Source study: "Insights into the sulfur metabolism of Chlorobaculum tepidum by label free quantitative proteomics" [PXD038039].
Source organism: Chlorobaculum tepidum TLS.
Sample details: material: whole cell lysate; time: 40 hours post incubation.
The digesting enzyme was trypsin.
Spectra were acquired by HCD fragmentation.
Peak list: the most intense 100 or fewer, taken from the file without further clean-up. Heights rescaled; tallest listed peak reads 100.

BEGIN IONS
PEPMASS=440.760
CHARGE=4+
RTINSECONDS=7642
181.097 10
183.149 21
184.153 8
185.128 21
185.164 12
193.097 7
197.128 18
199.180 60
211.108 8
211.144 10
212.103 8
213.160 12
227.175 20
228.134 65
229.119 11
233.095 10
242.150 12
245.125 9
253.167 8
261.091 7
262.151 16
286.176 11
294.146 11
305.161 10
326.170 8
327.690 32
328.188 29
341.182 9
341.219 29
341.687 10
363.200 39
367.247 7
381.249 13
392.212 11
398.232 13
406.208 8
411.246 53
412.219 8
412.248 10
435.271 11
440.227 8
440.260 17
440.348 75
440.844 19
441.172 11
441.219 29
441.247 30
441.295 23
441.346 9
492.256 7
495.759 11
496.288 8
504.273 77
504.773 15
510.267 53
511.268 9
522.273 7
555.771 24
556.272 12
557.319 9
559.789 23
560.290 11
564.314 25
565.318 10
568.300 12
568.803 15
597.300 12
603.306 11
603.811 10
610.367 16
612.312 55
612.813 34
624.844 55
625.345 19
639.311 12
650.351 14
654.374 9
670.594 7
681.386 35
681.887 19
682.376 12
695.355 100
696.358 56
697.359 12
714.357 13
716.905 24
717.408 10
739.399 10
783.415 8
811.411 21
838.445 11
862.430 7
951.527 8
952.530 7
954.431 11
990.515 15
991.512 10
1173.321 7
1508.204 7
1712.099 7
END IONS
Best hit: LITAIIQPDRLDHVR
Confidence in the match: 0.99
Could also be: nothing close
Mods: none
Intensity explained: 29%
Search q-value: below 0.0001
Protein's organism: Chlorobaculum tepidum
Order not fixed by the main ion series: P8-D9, R10-D12, V14-R15
Explained peaks: 411.246 = y3 +HVR; 398.232 = y6^2 +RLD; 504.273 = y8^2 +PD; 568.300 = y9^2 +Q; 624.844 = y10^2 +I; 681.386 = y11^2 +I; 716.905 = y12^2 +A; 227.175 = b2 +LI; 496.288 = b13^3; 990.515 = y8-NH3; 495.759 = y8-NH3^2; 559.789 = y9-NH3^2; 381.249 = b4-H2O; 199.180 = a2; 286.176 = int(ITA); 597.300 = int(PDRLD); 412.248 = y3 iso1; 504.773 = y8^2 iso1; 560.290 = y9-NH3^2 iso1; 568.803 = y9^2 iso1; 625.345 = y10^2 iso1; 681.887 = y11^2 iso1; 717.408 = y12^2 iso1; 991.512 = y8-NH3 iso1